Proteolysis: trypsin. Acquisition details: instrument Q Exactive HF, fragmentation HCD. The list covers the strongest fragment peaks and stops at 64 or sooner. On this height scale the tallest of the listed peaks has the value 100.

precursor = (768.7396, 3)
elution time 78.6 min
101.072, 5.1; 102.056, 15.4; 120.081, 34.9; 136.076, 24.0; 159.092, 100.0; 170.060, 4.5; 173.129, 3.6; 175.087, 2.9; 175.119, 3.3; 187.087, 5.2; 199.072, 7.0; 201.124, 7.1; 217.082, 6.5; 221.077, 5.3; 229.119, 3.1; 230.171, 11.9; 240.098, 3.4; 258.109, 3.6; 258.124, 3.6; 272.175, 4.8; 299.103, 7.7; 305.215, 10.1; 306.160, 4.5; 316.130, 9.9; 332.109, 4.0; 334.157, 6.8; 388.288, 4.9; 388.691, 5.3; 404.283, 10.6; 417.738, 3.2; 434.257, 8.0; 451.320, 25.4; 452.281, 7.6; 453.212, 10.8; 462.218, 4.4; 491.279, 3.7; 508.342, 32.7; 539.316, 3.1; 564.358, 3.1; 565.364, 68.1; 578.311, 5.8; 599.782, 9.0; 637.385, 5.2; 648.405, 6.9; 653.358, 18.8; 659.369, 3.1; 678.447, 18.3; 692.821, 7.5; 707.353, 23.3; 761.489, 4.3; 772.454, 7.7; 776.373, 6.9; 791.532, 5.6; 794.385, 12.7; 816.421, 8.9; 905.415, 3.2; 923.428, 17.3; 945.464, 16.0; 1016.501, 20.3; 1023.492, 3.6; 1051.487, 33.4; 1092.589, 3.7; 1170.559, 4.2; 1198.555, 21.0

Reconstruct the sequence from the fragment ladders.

The neutral mass of the precursor (m/z 768.7396, 3+) is 2303.197 Da.

y ions read from the C-terminal end; the starting point is water plus a proton (19.018):
y1 451.320: +432.302 = K(+304.21)
y2 508.342: +57.022 = G
y3 565.364: +57.022 = G
y4 678.447: +113.083 = L/I
y5 791.532: +113.085 = L/I
The whole peptide (MH+) lies 1512.67 above the last y ion, matching a gap that this step does not resolve

The b ions, taken from the N-terminus, build up from a proton (1.007):
b1 434.257: +433.250 = E with the terminal +304.21
b2 491.279: +57.022 = G
b3 578.311: +87.032 = S
b4 707.353: +129.042 = E
b5 794.385: +87.032 = S
b6 923.428: +129.043 = E
b7 1051.487: +128.059 = Q
b8 1198.555: +147.068 = F

The complement of y 791.532 lies 315.12 from b 1198.555: a mass that would fit E + W

Putting the steps together: (tmtpro)-EGSESEQF[315.12 Da]LLGGK(tmtpro). This is not a full sequence. Read L as L or I.

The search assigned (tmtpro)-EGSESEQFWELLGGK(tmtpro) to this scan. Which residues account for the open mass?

Gap 315.12 -> WE (315.122)
Whole peptide: calculated 2303.193 Da, measured 2303.197.

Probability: 0.99
Matched peaks: 451.32: y_1; 508.34: y_2; 565.36: y_3; 678.45: y_4; 791.53: y_5; 434.26: b_1; 491.28: b_2; 578.31: b_3; 707.35: b_4; 794.39: b_5; 923.43: b_6; 1051.49: b_7; 1198.56: b_8; 452.28: y_6-NH3++; 776.37: b_5-H2O; 905.42: b_6-H2O; 1023.49: a_7; 1170.56: a_8; 199.07: int SE-H2O; 217.08: int SE; 240.10: int EQ-H2O; 258.11: int EQ; 306.16: int FW-CO; 316.13: int WE; 334.16: int FW; 101.07: imm Q; 102.06: imm E; 120.08: imm F; 159.09: imm W; 305.22: tag ion